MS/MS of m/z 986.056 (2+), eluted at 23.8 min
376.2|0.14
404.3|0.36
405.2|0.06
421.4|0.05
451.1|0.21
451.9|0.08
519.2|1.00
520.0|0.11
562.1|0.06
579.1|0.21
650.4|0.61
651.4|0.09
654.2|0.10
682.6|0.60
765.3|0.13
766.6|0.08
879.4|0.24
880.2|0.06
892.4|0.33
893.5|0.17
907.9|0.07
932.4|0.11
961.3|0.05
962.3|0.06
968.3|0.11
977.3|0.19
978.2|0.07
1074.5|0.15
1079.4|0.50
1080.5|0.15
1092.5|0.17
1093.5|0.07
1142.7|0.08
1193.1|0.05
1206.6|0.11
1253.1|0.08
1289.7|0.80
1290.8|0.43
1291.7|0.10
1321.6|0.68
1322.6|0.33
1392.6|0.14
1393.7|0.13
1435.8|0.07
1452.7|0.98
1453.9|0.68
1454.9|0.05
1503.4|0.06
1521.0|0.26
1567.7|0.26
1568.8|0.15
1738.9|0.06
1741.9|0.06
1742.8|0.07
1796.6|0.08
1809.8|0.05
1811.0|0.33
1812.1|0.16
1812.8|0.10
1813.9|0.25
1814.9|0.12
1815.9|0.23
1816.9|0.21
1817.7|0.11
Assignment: [iTRAQ8plex]-VDYPISLNDAQK[iTRAQ8plex] [secure]
PTMs: an iTRAQ 8-plex tag on the N-terminus and an iTRAQ 8-plex tag on K12; Explained intensity: 73%; Bond coverage: 9 of 11; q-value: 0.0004; Taxon: Saccharomyces cerevisiae; Observed mass: 1970.097 Da; Residues the ladder does not order: P4-I5, S6-L7
Interpreted peaks: 376.2 [a1] | 404.3 [b1] | 405.2 [b1 13C] | 451.1 [y1] | 519.2 [b2] | 520.0 [b2 13C] | 562.1 [y2-NH3] | 579.1 [y2] | 650.4 [y3] | 651.4 [y3 13C] | 654.2 [a3] | 765.3 [y4] | 879.4 [y5] | 880.2 [y5 13C] | 892.4 [b5] | 893.5 [b5 13C] | 961.3 [b6-H2O] | 977.3 [prec-H2O 2+] | 1074.5 [b7-H2O] | 1079.4 [y7] | 1080.5 [y7 13C] | 1092.5 [b7] | 1093.5 [b7 13C] | 1206.6 [b8] | 1289.7 [y9] | 1290.8 [y9 13C] | 1321.6 [b9] | 1322.6 [b9 13C] | 1392.6 [b10] | 1393.7 [b10 13C] | 1435.8 [y10-NH3] | 1452.7 [y10] | 1453.9 [y10 13C] | 1567.7 [y11] | 1568.8 [y11 13C]

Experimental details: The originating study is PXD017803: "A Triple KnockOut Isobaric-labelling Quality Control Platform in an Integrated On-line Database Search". Source organism: Saccharomyces cerevisiae. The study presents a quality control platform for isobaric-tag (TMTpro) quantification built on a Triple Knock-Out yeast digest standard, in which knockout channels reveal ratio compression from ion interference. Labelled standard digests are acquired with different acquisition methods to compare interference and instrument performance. The digest was prepared with trypsin. Acquired with CID fragmentation. Fragments were measured at unit resolution, so match them within 0.5 m/z.